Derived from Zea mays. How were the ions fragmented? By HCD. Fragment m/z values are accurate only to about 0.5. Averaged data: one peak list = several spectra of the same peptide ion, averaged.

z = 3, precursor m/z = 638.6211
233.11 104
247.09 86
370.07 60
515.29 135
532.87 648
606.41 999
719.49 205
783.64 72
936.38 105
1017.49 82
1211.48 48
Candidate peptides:
1) GHGVWHFDQM(ox)LLEEEA 85%
PTMs: oxidation on M10
Molecular formula: C85H120N22O27S
Calculated mass: 1912.8414 Da
From protein: Ferritin-1, chloroplastic (FER1, P29036)
Organism: Zea mays
Order not fixed by the main ion series: G1-D8, E14-A16
Annotation:
- 606.41: b10^2
- 532.87: b9^2
- 719.49: b12^2
- 936.38: b8
- 783.64: b13^2
- 1211.48: b10